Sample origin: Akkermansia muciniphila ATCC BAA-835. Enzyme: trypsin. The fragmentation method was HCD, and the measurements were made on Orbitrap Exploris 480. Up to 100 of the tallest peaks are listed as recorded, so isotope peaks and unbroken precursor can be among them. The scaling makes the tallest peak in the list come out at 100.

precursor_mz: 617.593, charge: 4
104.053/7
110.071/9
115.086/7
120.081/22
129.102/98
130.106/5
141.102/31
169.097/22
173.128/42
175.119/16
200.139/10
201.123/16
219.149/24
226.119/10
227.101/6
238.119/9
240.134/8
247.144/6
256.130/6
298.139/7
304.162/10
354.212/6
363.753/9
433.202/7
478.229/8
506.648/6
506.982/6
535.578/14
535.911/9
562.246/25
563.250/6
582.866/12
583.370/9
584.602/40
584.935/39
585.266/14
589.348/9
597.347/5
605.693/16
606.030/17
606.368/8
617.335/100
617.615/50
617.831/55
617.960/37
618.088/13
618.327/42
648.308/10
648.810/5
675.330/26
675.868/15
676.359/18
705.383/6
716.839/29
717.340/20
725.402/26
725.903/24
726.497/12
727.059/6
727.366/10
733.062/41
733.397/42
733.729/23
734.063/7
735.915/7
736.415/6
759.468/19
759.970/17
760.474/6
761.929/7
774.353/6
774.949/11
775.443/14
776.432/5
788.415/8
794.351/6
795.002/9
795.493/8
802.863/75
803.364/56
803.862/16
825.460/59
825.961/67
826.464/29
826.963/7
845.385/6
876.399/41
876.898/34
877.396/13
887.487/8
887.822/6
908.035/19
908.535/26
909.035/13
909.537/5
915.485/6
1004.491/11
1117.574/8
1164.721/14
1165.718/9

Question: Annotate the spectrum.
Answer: [(175.12, "y1 +R"), (304.16, "y2 +E"), (433.20, "y3 +E"), (562.25, "y4 +E"), (675.33, "y5 +L"), (788.42, "y6 +I"), (1004.49, "y8 +SE"), (1117.57, "y9 +L"), (735.92, "y12^2+ +PKK"), (915.49, "y15^2+ +EET"), (733.06, "y19^3+"), (247.14, "b6-17^2+"), (115.09, "a2"), (563.25, "y4 13C"), (733.40, "y19^3+ 13C"), (733.73, "y19^3+ 13C2"), (734.06, "y19^3+ 13C3"), (736.42, "y12^2+ 13C")]

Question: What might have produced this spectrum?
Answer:
#1 AAKPAAKEETPKKLSEILEEER, 99%

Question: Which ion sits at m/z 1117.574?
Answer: The peak at m/z 1117.574 is assigned to y9, which represents the last 9 residues (LSEILEEER), charge 1+.

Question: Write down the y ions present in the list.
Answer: y1, y2, y3, y4, y5, y6, y8, y9, y12, y15 and y19.